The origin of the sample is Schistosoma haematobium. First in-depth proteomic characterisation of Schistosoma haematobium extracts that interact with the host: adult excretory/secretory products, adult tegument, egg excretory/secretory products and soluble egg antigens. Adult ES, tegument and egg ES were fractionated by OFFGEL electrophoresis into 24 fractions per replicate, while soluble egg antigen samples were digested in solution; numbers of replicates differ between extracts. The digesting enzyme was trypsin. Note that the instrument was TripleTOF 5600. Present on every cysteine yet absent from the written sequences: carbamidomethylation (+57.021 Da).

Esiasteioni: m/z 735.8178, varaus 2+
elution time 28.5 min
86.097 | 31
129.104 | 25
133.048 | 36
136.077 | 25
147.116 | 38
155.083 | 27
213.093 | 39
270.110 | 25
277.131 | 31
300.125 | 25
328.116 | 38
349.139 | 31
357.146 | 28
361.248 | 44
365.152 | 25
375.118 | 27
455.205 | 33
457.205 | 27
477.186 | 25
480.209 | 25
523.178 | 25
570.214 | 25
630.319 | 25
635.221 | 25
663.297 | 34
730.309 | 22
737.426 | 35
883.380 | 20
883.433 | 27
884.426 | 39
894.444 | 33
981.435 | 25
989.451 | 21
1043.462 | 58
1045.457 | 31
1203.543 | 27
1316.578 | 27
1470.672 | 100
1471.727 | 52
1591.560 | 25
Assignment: GPDSACFMDETIK 99%
Modifications: only the fixed ones; Chemical formula: C61H95N15O23S2; Mass error: +3.0 ppm; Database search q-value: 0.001; Observed mass: 1469.621 Da; Stretches of unproven order: G1-P2, F7-E10, T11-I12
Peaks accounted for:
imm L/I 86.10
y(1)-H2O+ 129.10
y(1)+ 147.12
b(2)+ 155.08
b(3)+ 270.11
b(4)+ 357.15
y(3)+ 361.25
y(7)+ 883.43
y(8)+ 1043.46